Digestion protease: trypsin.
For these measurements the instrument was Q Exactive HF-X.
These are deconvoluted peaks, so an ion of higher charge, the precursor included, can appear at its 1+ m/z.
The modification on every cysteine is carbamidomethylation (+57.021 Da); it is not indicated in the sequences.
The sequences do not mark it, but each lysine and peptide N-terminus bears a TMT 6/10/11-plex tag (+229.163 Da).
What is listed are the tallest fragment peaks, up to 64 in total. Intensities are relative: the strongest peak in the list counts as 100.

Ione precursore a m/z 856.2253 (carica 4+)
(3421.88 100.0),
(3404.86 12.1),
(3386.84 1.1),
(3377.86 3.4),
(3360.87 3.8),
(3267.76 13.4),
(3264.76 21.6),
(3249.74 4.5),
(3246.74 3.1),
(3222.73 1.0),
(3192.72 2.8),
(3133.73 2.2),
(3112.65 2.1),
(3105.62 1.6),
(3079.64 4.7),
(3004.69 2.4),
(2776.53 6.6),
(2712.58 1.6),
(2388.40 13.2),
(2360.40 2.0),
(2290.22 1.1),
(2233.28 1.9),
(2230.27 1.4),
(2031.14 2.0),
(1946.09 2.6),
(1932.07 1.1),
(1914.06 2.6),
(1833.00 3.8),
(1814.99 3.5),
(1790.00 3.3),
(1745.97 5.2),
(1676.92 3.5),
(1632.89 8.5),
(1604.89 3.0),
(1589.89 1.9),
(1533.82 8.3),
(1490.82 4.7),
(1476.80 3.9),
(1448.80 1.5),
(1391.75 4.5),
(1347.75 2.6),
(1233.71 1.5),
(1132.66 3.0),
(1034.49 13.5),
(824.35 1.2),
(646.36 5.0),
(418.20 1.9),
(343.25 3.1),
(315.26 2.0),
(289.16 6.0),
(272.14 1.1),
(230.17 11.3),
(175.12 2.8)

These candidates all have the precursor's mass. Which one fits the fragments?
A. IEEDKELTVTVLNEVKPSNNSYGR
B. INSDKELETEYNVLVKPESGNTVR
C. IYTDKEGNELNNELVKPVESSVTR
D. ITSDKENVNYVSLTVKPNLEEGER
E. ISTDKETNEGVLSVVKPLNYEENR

Chosen: E (ISTDKETNEGVLSVVKPLNYEENR).

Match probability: 0.99
Identified fragments: prec (3421.88); y_8 (1034.49); b_16 (2388.40); intact tag (230.17); b_11 (1632.89); b_10 (1533.82); y_20 (2776.53); y_2 (289.16); b_12 (1745.97); b_4 (646.36); y_23 (3079.64); y_10 (1490.82); y_9 (1391.75); b_9 (1476.80); b_13 (1833.00); b_13-H2O (1814.99); y_12 (1676.92); y_13 (1790.00); b_1 (343.25); b_6 (1132.66); a_11 (1604.89); y_1 (175.12); b_8 (1347.75); b_14-H2O (1914.06); y_15 (1946.09); b_21 (3004.69); b_22 (3133.73); b_15 (2031.14); a_1 (315.26); a_16 (2360.40); y_3 (418.20); y_11 (1589.89); b_19 (2712.58); b_7 (1233.71); a_9 (1448.80); y_6 (824.35); b_14 (1932.07); y_18 (2290.22); y_2-NH3 (272.14)